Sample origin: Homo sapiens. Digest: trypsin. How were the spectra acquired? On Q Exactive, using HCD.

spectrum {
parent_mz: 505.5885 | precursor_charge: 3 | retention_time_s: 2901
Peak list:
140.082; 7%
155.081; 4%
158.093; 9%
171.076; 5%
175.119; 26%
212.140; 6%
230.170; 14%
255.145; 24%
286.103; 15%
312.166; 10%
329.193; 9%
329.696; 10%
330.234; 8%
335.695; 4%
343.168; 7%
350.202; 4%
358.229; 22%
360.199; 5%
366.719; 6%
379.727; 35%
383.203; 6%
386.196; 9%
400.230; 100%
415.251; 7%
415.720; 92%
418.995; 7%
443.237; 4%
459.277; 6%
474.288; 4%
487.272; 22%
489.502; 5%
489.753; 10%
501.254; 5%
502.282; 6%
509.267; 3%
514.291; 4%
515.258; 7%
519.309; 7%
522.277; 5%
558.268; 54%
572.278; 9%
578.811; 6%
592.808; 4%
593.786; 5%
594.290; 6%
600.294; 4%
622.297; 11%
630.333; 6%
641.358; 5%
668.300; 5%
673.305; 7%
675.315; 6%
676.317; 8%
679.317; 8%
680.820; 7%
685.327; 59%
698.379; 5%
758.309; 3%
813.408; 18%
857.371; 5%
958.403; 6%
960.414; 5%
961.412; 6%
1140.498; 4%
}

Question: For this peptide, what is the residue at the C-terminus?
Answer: Arginine, written R.

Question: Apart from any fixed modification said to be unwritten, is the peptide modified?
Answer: Reportable modification: yes; a TMT 6/10/11-plex tag on the N-terminus and oxidation on P7.

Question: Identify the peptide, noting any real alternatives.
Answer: [+229.1629]-QGSRGDP[+15.9949]GDAGPR (0.90)

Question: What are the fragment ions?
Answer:
- y4, 400.23
- b6²⁺, 415.72
- y7, 685.33
- b9²⁺, 558.27
- y1, 175.12
- y2-NH3, 255.15
- b1, 358.23
- b6-NH3, 813.41
- internal GDP[+15.9949], 286.10
- cleaved tag, 230.17
- b11²⁺, 622.30
- y3-NH3, 312.17
- b4²⁺, 329.70
- y1-NH3, 158.09
- y6, 572.28
- y3, 329.19
- a1, 330.23
- y7²⁺, 343.17
- y5, 515.26
- b2, 415.25
- b10²⁺ iso1, 594.29
- b3, 502.28
- y4-NH3, 383.20
- b4-NH3, 641.36
- internal P[+15.9949]G, 171.08
- y7-NH3, 668.30
- y9, 857.37
- b5-NH3, 698.38
- b10²⁺, 593.79
- a3, 474.29
- y12-NH3, 1140.50
- internal GP, 155.08